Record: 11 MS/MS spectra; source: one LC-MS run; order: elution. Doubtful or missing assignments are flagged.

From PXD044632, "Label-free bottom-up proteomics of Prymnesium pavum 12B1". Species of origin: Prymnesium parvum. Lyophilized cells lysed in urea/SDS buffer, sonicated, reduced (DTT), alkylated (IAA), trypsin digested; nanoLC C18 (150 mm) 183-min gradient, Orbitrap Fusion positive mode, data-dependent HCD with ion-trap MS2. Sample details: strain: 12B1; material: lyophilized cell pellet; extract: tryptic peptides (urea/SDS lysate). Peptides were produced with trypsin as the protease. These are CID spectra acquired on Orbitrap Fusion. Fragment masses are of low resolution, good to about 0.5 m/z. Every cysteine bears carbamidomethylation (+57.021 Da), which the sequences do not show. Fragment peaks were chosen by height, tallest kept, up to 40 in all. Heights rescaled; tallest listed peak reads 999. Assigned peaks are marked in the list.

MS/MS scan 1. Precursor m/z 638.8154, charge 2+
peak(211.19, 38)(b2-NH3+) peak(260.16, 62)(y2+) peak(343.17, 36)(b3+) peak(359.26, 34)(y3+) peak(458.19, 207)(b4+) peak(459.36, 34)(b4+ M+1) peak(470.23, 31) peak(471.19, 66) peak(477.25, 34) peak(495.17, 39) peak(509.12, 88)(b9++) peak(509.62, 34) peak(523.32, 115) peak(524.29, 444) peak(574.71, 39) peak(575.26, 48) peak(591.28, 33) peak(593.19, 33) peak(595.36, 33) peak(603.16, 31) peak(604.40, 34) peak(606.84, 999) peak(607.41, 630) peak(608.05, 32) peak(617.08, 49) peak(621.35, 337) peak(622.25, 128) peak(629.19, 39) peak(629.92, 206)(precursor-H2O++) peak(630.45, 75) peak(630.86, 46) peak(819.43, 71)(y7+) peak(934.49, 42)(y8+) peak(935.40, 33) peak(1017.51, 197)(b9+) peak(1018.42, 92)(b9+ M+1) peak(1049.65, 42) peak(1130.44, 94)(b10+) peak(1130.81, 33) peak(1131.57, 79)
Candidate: ARDDAM(ox)QNVLK - 99%
Modifications: oxidation on M6
Formula: C51H89N17O19S
Bonds covered: 5 of 10
Source protein: V-type proton ATPase subunit E (AB1Y20_000141, A0AB34K799)

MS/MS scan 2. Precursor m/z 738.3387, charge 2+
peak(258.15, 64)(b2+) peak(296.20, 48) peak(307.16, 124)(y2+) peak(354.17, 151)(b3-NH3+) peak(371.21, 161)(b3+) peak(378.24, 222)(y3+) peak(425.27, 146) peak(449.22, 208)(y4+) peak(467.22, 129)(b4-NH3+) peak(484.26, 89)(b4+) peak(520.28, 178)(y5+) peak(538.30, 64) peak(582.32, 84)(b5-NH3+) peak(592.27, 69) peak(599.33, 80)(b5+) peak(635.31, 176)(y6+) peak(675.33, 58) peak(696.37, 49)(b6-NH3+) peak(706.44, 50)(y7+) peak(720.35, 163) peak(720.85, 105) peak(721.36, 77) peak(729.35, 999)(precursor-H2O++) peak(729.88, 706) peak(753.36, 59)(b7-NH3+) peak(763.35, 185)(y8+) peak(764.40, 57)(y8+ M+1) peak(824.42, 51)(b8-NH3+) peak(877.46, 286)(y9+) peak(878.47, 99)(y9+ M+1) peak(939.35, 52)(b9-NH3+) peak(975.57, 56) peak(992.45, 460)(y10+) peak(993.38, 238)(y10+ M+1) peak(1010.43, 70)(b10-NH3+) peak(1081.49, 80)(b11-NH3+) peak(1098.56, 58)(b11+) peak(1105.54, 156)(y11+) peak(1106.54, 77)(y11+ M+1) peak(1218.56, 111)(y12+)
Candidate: QELLDNGADAAACK - 99%
Modifications: only the fixed ones
Formula: C59H98N18O24S
Bonds covered: 11 of 13
Source protein: Acetyl-CoA carboxylase (AB1Y20_014521, A0AB34IBJ9)

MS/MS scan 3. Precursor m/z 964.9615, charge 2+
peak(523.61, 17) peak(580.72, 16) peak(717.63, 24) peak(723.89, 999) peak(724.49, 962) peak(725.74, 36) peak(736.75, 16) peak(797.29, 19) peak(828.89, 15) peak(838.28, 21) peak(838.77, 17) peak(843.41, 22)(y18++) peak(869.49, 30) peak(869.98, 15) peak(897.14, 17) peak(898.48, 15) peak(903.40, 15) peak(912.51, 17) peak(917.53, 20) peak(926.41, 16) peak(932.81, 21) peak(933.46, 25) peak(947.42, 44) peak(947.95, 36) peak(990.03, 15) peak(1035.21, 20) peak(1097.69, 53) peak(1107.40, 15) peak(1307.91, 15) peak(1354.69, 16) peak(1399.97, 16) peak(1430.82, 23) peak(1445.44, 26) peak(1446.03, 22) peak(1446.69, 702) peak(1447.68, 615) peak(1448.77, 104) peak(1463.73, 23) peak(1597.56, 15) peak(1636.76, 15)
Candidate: M(ox)PPYANAAPAPLASNGGASR - 60%

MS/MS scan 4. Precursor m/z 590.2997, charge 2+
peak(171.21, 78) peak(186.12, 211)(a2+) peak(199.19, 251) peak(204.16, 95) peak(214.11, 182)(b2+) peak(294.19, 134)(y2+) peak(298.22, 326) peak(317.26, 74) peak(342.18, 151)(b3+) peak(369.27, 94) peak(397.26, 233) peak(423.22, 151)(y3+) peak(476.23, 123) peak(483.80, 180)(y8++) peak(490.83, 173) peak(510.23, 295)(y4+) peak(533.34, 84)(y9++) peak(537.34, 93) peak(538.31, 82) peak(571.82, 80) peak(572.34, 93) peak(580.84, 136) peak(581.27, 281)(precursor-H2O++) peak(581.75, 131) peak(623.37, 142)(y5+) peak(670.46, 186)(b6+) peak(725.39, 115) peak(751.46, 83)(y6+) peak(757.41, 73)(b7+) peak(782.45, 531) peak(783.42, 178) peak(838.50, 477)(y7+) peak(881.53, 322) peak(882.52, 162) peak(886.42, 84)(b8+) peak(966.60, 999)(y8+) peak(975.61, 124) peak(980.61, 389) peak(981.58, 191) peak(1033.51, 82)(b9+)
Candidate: NVQSQISEFK - 99%
Modifications: none
Formula: C51H82N14O18
Bonds covered: 9 of 9
Source protein: Acetyl-CoA carboxylase (AB1Y20_014521, A0AB34IBJ9)

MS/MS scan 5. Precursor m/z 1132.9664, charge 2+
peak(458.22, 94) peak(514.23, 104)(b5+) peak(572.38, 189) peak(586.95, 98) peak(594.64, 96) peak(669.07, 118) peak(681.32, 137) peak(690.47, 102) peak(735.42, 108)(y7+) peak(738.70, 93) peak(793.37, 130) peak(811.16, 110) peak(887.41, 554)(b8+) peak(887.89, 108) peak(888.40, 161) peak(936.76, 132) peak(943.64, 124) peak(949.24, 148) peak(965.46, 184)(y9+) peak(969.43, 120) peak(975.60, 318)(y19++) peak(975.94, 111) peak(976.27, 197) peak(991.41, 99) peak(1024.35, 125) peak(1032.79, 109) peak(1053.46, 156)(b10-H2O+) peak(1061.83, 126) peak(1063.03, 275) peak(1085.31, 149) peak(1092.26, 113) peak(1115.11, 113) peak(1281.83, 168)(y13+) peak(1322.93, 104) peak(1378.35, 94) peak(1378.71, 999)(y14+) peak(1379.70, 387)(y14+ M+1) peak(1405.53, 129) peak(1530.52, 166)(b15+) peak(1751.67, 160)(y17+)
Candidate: AEDPTDEEPSGGDVMEVDGTSK - 90%
Modifications: none
Formula: C90H141N23O43S
Bonds covered: 6 of 21

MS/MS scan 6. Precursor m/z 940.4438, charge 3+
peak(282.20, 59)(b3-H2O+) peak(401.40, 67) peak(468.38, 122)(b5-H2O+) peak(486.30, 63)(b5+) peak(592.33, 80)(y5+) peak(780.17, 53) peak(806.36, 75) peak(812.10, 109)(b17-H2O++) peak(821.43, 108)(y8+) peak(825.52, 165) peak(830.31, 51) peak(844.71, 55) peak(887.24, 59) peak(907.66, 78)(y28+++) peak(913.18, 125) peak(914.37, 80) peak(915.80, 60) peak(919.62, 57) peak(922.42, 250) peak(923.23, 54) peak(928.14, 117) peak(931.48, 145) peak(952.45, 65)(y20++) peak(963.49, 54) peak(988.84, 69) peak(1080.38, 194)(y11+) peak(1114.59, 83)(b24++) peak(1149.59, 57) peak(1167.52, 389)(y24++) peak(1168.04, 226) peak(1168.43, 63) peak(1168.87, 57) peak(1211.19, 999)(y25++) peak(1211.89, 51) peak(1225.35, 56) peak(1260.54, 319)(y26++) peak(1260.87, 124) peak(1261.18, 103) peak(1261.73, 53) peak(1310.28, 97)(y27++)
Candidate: VTVVSPGYIATDHAASAVGSDGTADENSK - 90%
Modifications: none
Formula: C118H187N33O47
Bonds covered: 9 of 28
Source protein: Ketoreductase domain-containing protein (AB1Y20_018683, A0AB34JSH3)

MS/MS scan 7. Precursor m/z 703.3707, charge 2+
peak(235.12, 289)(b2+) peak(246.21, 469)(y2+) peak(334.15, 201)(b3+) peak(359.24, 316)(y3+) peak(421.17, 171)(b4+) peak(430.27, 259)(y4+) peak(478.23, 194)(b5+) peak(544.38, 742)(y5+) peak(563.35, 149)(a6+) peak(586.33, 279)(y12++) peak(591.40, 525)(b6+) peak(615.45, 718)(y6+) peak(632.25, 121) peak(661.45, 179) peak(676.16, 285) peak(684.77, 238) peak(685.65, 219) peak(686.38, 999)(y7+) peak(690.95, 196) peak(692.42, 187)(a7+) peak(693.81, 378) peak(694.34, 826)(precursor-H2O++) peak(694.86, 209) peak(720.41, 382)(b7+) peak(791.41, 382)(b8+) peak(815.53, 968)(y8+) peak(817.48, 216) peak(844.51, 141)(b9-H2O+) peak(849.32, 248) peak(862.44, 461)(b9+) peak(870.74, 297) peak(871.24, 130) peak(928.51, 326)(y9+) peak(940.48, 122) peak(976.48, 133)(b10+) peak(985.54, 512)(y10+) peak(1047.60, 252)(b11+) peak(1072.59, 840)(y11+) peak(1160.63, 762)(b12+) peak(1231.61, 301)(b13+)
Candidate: AYVSGLEAANALAR - 99%
Modifications: none
Formula: C61H100N18O20
Bonds covered: 12 of 13
Source protein: Amine oxidase domain-containing protein (AB1Y20_009483, A0AB34K0F5)

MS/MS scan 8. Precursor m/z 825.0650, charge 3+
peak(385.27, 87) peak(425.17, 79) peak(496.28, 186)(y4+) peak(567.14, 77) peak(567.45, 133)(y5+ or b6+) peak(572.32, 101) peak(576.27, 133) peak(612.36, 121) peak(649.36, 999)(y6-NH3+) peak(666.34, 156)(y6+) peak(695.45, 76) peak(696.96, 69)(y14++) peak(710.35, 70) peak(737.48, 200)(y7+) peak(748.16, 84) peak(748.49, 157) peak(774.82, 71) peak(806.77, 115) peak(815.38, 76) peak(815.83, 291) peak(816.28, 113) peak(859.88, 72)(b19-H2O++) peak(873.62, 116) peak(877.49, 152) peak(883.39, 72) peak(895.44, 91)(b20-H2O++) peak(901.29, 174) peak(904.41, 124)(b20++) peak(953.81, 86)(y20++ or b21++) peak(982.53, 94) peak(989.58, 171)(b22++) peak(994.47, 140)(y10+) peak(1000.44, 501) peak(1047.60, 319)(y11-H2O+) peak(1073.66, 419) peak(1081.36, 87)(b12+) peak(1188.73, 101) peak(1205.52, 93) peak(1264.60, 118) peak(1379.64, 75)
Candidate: AEAHGTGTALGDPTEAGSLAVAYGTR - 90%
Modifications: none
Formula: C104H165N31O39
Bonds covered: 5 of 25

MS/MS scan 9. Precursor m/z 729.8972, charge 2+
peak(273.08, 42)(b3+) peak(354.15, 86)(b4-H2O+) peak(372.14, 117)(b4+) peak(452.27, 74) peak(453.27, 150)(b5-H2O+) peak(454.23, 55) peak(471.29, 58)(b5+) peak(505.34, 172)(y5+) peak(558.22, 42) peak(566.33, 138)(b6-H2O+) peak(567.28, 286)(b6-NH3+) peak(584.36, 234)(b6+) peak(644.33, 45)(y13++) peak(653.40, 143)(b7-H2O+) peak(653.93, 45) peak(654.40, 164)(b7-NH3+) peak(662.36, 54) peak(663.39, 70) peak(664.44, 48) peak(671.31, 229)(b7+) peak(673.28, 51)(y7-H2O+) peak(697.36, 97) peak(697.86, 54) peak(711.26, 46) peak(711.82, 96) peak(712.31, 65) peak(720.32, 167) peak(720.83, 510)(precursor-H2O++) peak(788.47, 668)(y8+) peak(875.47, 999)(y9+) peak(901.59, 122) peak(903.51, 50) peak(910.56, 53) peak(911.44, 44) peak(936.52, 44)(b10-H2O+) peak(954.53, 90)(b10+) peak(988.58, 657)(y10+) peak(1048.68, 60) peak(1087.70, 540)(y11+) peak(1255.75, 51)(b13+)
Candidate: GNTVVLSPSVGPFGK - 99%
Modifications: none
Formula: C66H107N17O20
Bonds covered: 8 of 14
Source protein: Glycosyl transferase family 1 domain-containing protein (AB1Y20_005639, A0AB34J6M2)

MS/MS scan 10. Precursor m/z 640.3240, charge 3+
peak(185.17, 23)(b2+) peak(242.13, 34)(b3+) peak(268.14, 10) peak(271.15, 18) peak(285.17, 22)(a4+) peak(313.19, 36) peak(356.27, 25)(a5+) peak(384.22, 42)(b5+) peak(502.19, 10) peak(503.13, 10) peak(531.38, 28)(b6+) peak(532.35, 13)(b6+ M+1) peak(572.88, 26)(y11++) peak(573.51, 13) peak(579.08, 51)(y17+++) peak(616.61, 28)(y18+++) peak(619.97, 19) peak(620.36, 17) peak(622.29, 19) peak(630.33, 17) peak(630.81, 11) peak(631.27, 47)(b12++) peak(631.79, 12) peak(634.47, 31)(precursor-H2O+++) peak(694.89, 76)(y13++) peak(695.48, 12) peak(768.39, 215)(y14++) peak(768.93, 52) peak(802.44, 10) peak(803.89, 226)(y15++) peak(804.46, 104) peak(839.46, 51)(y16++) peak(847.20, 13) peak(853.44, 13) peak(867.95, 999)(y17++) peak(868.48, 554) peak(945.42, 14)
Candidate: AIGAAFEDAYNHSLAGAIK - 90%
Modifications: none
Formula: C86H131N23O27
Bonds covered: 8 of 18
Source protein: Annexin (AB1Y20_019486, A0AB34JUP8)

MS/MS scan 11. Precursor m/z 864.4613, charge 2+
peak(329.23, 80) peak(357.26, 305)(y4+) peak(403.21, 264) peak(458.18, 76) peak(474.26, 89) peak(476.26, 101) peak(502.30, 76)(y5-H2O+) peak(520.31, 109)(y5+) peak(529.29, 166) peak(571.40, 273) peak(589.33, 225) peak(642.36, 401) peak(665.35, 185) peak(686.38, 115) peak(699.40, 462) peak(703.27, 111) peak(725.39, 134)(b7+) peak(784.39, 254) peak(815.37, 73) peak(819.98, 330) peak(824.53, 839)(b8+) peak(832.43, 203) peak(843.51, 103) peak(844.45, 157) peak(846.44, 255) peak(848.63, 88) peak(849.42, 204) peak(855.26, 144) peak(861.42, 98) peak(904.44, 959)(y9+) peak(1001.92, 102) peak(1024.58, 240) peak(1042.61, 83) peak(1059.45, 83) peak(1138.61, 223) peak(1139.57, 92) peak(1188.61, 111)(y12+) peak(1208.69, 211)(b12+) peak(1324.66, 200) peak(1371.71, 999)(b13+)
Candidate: LLAEIGQVPSEAYPVAA - 90%
Modifications: none
Formula: C79H126N18O25
Bonds covered: 5 of 16
Source protein: Phosphofructokinase domain-containing protein (AB1Y20_004730, A0AB34IYD4)